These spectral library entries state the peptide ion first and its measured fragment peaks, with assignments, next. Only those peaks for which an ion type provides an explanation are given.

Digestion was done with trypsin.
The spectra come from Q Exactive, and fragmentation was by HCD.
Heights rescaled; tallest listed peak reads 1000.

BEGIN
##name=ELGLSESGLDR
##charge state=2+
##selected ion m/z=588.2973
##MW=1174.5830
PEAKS
84.0447;74 "immonium E-H2O",
86.0968;1000 "immonium L/I",
102.0551;71 "a_1",
143.1176;176 "internal LG-CO",
158.0922;18 "y_1-NH3",
171.1124;82 "internal LG",
173.1282;21 "internal LS-CO",
175.1186;287 "y_1",
183.1121;31 "internal LS-H2O",
189.0866;21 "internal SE-CO",
199.0711;25 "internal SE-H2O",
201.1229;34 "internal LS",
215.1385;681 "a_2",
217.0815;57 "internal SE",
225.1228;318 "b_2-H2O",
240.1337;31 "internal GLS-H2O",
243.1333;115 "b_2",
258.1437;54 "internal GLS",
273.1186;35 "y_2-NH3",
282.1442;62 "b_3-H2O",
290.1451;35 "y_2",
300.1545;158 "b_3",
373.1744;40 "y_7-H2O^2+",
395.2281;21 "b_4-H2O",
443.2232;19 "y_4-NH3",
460.2501;114 "y_4",
482.2601;36 "b_5-H2O",
547.2824;300 "y_5",
658.3130;43 "y_6-H2O",
676.3240;225 "y_6",
745.3455;42 "y_7-H2O",
763.3559;765 "y_7",
876.4395;83 "y_8",
915.4516;21 "y_9-H2O",
933.4609;461 "y_9"
END
P(correct): 0.99